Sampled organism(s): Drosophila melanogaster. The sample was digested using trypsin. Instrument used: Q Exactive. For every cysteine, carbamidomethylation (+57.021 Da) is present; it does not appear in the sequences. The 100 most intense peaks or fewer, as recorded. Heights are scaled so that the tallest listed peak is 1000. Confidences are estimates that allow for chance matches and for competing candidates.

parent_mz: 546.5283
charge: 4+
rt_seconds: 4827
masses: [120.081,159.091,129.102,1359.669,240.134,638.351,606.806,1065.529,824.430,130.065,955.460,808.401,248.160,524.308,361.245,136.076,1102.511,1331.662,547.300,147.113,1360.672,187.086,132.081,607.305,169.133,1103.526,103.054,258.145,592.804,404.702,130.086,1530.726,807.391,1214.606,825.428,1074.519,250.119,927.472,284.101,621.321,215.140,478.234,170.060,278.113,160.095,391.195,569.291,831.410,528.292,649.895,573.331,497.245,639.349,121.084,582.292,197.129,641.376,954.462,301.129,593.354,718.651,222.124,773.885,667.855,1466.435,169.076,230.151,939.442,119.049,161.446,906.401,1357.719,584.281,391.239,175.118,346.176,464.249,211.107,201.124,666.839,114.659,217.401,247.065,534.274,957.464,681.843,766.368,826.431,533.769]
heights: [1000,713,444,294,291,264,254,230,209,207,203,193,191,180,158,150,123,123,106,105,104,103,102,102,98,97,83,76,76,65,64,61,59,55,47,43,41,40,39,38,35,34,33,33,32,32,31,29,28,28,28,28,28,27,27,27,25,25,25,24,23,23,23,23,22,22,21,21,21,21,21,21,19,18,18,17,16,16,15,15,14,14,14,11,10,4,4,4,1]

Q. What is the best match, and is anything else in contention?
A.
1. KEPVDNRPEFFWNYLTK (high)

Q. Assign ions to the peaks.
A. 120.081 (F immonium), 121.084 (F immonium+i), 129.102 (y1-H2O), 130.086 (y1-NH3), 136.076 (Y immonium), 147.113 (y1), 159.091 (W immonium), 160.095 (W immonium+i), 169.133 (int. PV-CO), 197.129 (int. PV), 215.140 (int. LT), 230.151 (a2), 240.134 (b2-H2O), 248.160 (y2), 250.119 (int. NY-CO), 258.145 (b2), 278.113 (int. NY), 301.129 (int. WN), 361.245 (y3), 391.195 (int. NYL), 497.245 (int. NRPE), 524.308 (y4), 569.291 (b5), 606.806 (b10(2+)), 607.305 (b10(2+)+i), 621.321 (y5-NH3), 638.351 (y5), 639.349 (y5+i), 824.430 (y6), 825.428 (y6+i), 826.431 (y6+2i), 1065.529 (b9), 1359.669 (b11), 1360.672 (b11+i)

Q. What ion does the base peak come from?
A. You are looking at F immonium at m/z 120.081, which corresponds to the immonium ion of phenylalanine.

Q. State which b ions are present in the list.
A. b2, b5, b9, b10 and b11.